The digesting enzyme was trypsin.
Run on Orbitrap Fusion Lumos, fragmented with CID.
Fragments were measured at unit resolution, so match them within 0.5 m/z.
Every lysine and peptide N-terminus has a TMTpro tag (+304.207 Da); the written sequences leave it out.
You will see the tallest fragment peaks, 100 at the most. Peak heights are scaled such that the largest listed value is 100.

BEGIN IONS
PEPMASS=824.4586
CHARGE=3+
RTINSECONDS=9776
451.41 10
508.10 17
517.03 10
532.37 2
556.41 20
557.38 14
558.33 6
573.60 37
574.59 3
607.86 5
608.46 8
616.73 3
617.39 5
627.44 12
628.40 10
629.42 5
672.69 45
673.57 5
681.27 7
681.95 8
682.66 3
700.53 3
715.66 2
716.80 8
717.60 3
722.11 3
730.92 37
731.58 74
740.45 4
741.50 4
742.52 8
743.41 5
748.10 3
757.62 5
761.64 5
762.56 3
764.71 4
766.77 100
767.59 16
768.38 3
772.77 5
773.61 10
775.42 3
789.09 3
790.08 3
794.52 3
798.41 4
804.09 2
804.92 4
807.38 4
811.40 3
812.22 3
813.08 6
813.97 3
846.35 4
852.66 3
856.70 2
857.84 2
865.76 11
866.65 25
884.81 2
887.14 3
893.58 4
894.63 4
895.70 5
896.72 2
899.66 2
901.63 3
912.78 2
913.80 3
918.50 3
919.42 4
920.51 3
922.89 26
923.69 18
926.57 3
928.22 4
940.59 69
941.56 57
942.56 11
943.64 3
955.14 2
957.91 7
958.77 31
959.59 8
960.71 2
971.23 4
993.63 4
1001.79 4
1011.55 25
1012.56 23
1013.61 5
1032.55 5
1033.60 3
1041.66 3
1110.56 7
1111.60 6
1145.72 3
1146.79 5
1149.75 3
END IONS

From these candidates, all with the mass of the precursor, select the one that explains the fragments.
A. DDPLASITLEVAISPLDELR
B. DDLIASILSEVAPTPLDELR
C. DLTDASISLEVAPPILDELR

The answer is B, DDLIASILSEVAPTPLDELR.

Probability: 0.99
Annotated peaks: 532.37 [y(4)], 573.60 [b(8)(2+)], 627.44 [y(5)-H2O], 672.69 [b(10)-H2O(2+)], 730.92 [b(11)(2+)], 766.77 [b(12)(2+)], 865.76 [b(14)(2+)], 919.42 [b(6)], 940.59 [y(8)], 1011.55 [y(9)], 1032.55 [b(7)], 1033.60 [b(7) 13C], 1110.56 [y(10)], 1111.60 [y(10) 13C], 1145.72 [b(8)]